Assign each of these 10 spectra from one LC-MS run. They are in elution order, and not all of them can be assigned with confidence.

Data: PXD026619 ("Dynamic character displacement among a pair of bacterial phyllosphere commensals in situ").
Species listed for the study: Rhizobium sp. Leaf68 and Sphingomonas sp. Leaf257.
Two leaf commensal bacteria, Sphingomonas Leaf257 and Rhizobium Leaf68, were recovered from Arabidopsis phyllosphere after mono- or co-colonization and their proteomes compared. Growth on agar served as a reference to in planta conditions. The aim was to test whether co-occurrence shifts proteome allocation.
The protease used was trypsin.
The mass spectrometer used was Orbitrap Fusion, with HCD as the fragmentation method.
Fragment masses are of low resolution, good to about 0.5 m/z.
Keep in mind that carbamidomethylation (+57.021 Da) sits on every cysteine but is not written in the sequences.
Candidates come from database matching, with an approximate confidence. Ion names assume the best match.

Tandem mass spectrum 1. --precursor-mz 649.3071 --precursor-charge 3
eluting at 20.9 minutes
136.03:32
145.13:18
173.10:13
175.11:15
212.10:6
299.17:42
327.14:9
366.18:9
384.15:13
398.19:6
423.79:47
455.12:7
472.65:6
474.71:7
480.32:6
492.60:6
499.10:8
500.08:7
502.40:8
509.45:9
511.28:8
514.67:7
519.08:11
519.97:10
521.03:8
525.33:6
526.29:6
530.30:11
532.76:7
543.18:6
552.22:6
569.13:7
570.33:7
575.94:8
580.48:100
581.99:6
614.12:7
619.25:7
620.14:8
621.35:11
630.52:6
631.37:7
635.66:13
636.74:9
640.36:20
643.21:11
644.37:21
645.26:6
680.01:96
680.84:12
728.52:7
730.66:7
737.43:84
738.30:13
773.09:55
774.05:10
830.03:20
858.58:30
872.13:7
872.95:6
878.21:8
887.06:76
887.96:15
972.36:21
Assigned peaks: 145.13 = a2, 173.10 = b2, 175.11 = y1, 212.10 = b3-18, 384.15 = b5-17, 423.79 = y7^2, 455.12 = b6-17, 580.48 = y10^2, 640.36 = b8-18, 643.21 = precursor-18^3, 644.37 = y11^2, 680.01 = y12^2, 737.43 = y13^2, 773.09 = y14^2, 830.03 = y15^2, 858.58 = y16^2, 887.06 = y17^2
Leading candidate: ATGGNADAQPTDTRLEGDR as its M+1 isotope
Est. probability: 0.99

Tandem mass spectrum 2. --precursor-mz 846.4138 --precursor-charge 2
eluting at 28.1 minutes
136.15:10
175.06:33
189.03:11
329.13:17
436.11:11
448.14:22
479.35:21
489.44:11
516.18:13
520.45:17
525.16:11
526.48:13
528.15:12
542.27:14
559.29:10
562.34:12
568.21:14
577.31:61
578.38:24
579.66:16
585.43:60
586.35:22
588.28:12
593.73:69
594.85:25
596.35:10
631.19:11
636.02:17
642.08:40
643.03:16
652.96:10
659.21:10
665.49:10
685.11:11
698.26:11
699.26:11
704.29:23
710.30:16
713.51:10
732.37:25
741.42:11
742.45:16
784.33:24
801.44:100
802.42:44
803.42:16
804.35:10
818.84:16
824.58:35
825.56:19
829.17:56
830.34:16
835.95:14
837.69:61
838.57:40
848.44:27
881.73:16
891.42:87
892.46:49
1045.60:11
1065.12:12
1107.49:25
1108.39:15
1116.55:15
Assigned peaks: 175.06 = y1, 448.14 = y4, 559.29 = y5-18, 577.31 = y5, 578.38 = y5 iso1, 585.43 = b5, 586.35 = b5 iso1, 784.33 = b7-17, 801.44 = b7, 802.42 = b7 iso1, 837.69 = precursor-18^2, 891.42 = y9, 892.46 = y9 iso1, 1107.49 = y11, 1108.39 = y11 iso1
Leading candidate: RLLSDTN(+0.98)GAADEATTR
Est. probability: 0.85
Alternative assignments: another sequence or form, 0.15

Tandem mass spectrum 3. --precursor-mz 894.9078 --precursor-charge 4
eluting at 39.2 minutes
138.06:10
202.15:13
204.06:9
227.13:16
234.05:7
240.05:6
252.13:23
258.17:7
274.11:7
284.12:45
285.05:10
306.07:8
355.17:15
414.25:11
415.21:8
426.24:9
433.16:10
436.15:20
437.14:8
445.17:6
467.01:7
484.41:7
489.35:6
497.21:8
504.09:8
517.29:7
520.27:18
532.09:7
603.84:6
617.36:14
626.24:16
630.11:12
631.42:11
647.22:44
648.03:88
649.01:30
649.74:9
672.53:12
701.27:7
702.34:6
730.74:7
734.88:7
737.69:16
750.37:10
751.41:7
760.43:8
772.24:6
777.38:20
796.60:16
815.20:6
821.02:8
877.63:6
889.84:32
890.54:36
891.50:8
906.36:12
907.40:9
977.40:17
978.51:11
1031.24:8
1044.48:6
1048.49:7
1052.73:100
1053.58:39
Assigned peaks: 138.06 = y2^2, 258.17 = y2-17, 433.16 = y4, 445.17 = b5, 489.35 = y9^2, 520.27 = y5, 626.24 = b19^3, 630.11 = b7, 701.27 = b8, 777.38 = y7, 889.84 = b18^2, 890.54 = precursor-18^4, 906.36 = y8, 907.40 = y8 iso1, 977.40 = y9, 978.51 = y9 iso1, 1048.49 = y10, 1052.73 = b21^2
Leading candidate: (+43.01)-SGDAANAAPKNEATDHNAPPMPEGAAAAEQESGTQK
Est. probability: 0.35
Alternative assignments: another sequence or form, 0.65

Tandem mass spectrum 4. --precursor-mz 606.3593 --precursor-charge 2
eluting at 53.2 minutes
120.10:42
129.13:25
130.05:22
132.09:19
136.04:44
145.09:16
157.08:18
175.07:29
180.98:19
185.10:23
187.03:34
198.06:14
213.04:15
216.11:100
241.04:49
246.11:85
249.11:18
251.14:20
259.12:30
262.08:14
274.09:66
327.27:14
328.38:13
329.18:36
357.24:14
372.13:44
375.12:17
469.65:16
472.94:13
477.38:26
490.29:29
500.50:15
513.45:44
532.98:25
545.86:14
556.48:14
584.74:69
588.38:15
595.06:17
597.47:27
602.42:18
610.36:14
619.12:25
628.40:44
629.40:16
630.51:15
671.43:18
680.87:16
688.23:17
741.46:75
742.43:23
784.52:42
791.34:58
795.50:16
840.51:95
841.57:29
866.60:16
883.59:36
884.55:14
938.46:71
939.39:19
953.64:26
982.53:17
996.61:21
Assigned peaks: 129.13 = y1-18, 241.04 = b2-18, 259.12 = b2, 357.24 = y3, 372.13 = b3, 513.45 = y4, 597.47 = precursor-18^2, 610.36 = y5-18, 628.40 = y5, 629.40 = y5 iso1, 671.43 = a6, 741.46 = y6, 742.43 = y6 iso1, 840.51 = y7, 841.57 = y7 iso1, 953.64 = y8
Leading candidate: (+43.01)-SQIVLDRPIK
Est. probability: 0.75
Alternative assignments: another sequence or form, 0.25

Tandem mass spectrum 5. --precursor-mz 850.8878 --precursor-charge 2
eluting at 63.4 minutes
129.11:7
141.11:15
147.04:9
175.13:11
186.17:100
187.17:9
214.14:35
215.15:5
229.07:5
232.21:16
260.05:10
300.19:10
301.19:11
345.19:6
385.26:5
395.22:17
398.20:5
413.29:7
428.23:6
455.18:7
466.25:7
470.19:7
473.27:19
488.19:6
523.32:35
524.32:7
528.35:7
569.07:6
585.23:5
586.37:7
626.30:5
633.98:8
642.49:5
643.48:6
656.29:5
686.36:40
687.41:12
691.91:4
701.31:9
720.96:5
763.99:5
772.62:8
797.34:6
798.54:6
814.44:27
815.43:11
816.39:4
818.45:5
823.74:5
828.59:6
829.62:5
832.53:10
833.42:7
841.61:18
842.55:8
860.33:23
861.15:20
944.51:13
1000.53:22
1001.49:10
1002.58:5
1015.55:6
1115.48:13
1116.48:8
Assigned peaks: 175.13 = y1, 186.17 = a2, 214.14 = b2, 232.21 = y2, 301.19 = b3, 395.22 = y3, 455.18 = b5-18, 466.25 = y4, 473.27 = b5, 523.32 = y5, 524.32 = y5 iso1, 586.37 = b6, 686.36 = y6, 687.41 = y6 iso1, 701.31 = b7, 797.34 = y7-17, 814.44 = y7, 815.43 = y7 iso1, 1000.53 = y8, 1001.49 = y8 iso1, 1015.55 = b9, 1115.48 = y9, 1116.48 = y9 iso1
Leading candidate: (+43.01)-GISGDIDWQYGAYGR
Est. probability: 0.85
Alternative assignments: another sequence or form, 0.15

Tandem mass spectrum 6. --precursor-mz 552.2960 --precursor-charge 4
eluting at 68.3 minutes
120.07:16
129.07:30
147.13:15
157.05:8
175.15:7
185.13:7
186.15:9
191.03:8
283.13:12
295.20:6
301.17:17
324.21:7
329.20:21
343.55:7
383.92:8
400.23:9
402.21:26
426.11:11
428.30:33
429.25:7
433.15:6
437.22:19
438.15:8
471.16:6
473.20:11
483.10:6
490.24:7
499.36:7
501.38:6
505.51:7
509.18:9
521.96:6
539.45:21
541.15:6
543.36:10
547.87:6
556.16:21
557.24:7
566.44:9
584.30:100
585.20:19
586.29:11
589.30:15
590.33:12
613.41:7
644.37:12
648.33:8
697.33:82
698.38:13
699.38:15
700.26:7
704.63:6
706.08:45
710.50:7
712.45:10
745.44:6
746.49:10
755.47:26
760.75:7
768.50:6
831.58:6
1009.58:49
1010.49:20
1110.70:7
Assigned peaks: 120.07 = immonium F, 157.05 = y1-18, 175.15 = y1, 324.21 = b3, 329.20 = y3, 400.23 = b11^3 or y8^2, 428.30 = y4, 429.25 = y4 iso1, 437.22 = b4, 438.15 = b4 iso1, 505.51 = y10^2, 584.30 = b5 or y6, 648.33 = y13^2 or b12^2, 697.33 = b6, 698.38 = b6 iso1, 699.38 = y7, 700.26 = y7 iso1, 706.08 = y14^2, 745.44 = b14-18^2, 755.47 = y15^2, 831.58 = b16-18^2, 1009.58 = y10, 1010.49 = y10 iso1, 1110.70 = y11
Leading candidate: HGELFIVN(+0.98)GKTPNVDGVVGPR
Est. probability: 0.85
Alternative assignments: another sequence or form, 0.15

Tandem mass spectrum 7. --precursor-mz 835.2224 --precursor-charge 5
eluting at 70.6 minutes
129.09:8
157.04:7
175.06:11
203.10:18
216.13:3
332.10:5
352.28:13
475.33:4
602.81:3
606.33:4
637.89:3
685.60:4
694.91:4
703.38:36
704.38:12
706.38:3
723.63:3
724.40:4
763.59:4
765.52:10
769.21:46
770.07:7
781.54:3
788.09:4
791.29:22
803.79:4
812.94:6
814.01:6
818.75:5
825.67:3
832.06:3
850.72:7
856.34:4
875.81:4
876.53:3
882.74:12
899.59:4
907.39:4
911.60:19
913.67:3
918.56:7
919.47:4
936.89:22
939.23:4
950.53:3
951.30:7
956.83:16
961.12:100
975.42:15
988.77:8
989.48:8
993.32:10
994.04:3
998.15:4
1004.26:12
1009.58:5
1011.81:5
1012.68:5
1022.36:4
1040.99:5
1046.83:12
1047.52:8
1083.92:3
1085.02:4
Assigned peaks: 175.06 = y1 or a2, 203.10 = b2, 332.10 = b3, 352.28 = y6^2, 475.33 = y4, 606.33 = y5, 703.38 = y6, 704.38 = y6 iso1, 911.60 = y25-18^3, 918.56 = y8, 919.47 = y8 iso1, 989.48 = y9
Leading candidate: SDEPTDQFSEREALLFHSEGRPGKIEIIASKPMATQR as its M+1 isotope
Est. probability: 0.70
Alternative assignments: SDEPTDQ(+0.98)FSEREALLFHSEGRPGKIEIIASKPMATQR, 0.20
The 1 Da shift has two readings: isotope or deamidation.

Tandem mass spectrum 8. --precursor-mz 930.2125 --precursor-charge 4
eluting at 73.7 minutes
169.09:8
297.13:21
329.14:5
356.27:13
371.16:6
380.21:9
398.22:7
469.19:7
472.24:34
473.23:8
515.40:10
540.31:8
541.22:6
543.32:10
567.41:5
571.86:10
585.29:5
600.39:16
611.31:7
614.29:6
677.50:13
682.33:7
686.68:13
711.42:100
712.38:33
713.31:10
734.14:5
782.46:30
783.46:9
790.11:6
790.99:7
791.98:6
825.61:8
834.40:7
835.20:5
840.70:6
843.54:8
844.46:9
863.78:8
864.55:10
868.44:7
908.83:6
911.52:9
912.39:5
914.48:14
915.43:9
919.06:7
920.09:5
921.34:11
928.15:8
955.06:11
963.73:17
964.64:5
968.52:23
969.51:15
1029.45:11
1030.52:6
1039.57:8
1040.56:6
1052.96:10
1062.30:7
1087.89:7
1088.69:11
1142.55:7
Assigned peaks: 356.27 = y7^2, 472.24 = y4, 473.23 = y4 iso1, 543.32 = y5, 614.29 = y6, 711.42 = y7, 712.38 = y7 iso1, 782.46 = y8, 783.46 = y8 iso1, 790.11 = y17^2, 825.61 = y18^2, 844.46 = b7, 864.55 = b16^2, 911.52 = y9, 912.39 = y9 iso1, 968.52 = y10, 969.51 = y10 iso1, 1030.52 = b9, 1039.57 = y11, 1040.56 = y11 iso1
Leading candidate: (+43.01)-SDNRQSLADLGATLNQQAAAAPAQTAAAGEAPAAPAER
Est. probability: 0.60
Alternative assignments: another sequence or form, 0.40

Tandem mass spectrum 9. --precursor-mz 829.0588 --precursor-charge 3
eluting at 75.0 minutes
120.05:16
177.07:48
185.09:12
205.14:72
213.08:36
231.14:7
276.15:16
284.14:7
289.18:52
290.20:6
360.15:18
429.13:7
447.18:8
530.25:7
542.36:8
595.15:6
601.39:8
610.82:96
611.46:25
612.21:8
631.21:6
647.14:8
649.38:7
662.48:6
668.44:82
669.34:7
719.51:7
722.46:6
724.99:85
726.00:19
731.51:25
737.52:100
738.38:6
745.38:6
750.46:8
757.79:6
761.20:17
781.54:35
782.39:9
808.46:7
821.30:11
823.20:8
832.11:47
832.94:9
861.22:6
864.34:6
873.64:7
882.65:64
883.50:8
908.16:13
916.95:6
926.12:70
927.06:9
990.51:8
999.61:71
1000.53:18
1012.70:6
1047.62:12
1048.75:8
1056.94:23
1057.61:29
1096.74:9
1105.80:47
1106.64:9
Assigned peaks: 120.05 = immonium F, 177.07 = a2, 205.14 = b2, 231.14 = y4^2, 276.15 = b3, 289.18 = y2, 610.82 = y11^2, 631.21 = y6-18, 649.38 = y6, 668.44 = y12^2, 722.46 = b7, 724.99 = y13^2, 737.52 = y20^3, 750.46 = y7, 761.20 = y21^3, 781.54 = y14^2, 832.11 = y15^2, 882.65 = y16^2, 916.95 = y17-18^2, 926.12 = y17^2, 990.51 = y9-17 or y18-18^2, 999.61 = y18^2, 1056.94 = y19^2, 1096.74 = y20-18^2, 1105.80 = y20^2
Leading candidate: GFAPDFSTTLLN(+0.98)GREQTSTGDNR
Est. probability: 0.95

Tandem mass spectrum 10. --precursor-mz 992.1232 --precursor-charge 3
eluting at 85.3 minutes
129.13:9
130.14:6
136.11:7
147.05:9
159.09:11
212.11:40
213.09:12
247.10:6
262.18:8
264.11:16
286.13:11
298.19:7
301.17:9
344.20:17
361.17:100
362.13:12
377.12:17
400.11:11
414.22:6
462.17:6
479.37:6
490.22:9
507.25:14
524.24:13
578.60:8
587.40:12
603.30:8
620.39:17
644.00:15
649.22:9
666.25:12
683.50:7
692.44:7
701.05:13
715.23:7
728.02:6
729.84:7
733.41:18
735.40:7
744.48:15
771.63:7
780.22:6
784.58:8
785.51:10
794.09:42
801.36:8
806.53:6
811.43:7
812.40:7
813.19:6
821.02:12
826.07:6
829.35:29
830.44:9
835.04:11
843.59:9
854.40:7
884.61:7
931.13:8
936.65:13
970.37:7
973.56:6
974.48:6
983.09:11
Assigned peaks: 136.11 = immonium Y, 159.09 = immonium W, 247.10 = y2-17, 262.18 = b2, 264.11 = y2, 344.20 = y3-17, 361.17 = y3, 362.13 = y3 iso1, 377.12 = b3, 462.17 = a4, 490.22 = b4, 507.25 = y4-17, 524.24 = y4, 587.40 = b10^2, 644.00 = b11^2, 701.05 = b12^2, 715.23 = b6-18, 733.41 = b6, 735.40 = y6, 794.09 = b13^2, 812.40 = b7-18, 843.59 = b14^2
Leading candidate: TCDIKDPTQNINWVVPEGGGGPNYPNM as its M+1 isotope
Est. probability: 0.98